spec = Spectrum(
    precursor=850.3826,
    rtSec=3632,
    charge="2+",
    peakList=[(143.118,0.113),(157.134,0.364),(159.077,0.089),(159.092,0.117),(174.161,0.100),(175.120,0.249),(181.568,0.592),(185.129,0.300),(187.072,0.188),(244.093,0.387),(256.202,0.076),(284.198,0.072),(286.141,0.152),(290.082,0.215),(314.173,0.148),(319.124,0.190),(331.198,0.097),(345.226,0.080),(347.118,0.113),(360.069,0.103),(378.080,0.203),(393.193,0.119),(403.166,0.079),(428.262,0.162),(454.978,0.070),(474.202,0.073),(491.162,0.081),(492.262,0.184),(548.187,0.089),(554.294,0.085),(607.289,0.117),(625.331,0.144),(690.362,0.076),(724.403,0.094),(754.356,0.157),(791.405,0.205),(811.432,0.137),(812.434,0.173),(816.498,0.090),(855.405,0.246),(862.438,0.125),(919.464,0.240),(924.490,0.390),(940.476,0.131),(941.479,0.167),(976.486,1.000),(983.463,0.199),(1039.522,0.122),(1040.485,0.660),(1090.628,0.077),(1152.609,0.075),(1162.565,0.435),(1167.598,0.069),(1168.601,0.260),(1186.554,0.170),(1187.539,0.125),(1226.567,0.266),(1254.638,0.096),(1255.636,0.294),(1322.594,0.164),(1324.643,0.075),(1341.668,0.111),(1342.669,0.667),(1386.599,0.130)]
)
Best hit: ALEC[Carbamidomethyl]WGGATFDVAM[Oxidation]R (0.99)
Modifications: carbamidomethylation on C4 and oxidation on M14 | Chemical formula: C73H110N20O23S2 | Intensity explained: 47% | Bonds covered: 11 of 14 | Neutral mass: 1698.751 Da | Peptide ends: one end was not made by the enzyme | Stretches of unproven order: A1-L2, G7-A8, A13-M14
Annotated peaks:
157.134 → a2
159.092 → immonium W
175.120 → y1
185.129 → b2
286.141 → internal DVA
314.173 → b3
393.193 → y3
403.166 → internal LEC[Carbamidomethyl]
428.262 → y4-CH4SO
474.202 → b4
492.262 → y4
607.289 → y5
690.362 → y6-CH4SO
754.356 → y6
791.405 → y7-CH4SO
855.405 → y7
919.464 → y9-CH4SO
976.486 → y10-CH4SO
983.463 → y9
1040.485 → y10
1162.565 → y11-CH4SO
1226.567 → y11
1322.594 → y12-CH4SO
1386.599 → y12

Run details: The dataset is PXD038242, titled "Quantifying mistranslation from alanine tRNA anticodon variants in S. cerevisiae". Source organism: Saccharomyces cerevisiae. Sample details: material: cells; medium: medium lacking leucine and uracil. The sample was digested using trypsin. The instrument in this experiment was Orbitrap Eclipse; ions were fragmented by HCD.